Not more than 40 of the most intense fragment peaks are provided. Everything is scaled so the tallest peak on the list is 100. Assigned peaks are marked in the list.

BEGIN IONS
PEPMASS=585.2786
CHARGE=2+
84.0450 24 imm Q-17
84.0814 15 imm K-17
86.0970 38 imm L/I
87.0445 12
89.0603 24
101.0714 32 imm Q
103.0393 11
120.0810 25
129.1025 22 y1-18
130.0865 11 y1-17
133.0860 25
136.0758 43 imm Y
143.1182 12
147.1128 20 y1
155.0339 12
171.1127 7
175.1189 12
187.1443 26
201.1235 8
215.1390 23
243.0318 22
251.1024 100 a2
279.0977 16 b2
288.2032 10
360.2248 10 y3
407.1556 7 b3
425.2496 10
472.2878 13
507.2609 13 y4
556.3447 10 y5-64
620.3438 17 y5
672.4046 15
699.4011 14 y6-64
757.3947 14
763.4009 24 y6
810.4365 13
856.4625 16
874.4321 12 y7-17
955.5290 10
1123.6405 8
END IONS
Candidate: DYQE[Methyl]LM[Oxidation]NVK
Conf.: 90%
Runners-up: none close
PTMs: methylation on E4 and oxidation on M6; Molecular formula: C50H80N12O18S; Calculated mass: 1168.5434 Da; Precursor mass error: -0.7 ppm; Intensity explained: 57%; Backbone bonds with an ion: 6 of 8; Measured neutral mass: 1168.543 Da; Stretches of unproven order: D1-Y2, N7-V8

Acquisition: Species listed for the study: Homo sapiens and Mus musculus. Sample details: strain: C2 myotubes; material: myotube lysate pull-down eluate (gel band). The protease here was trypsin. Spectra from Q Exactive. These are deconvoluted peaks, so an ion of higher charge, the precursor included, can appear at its 1+ m/z.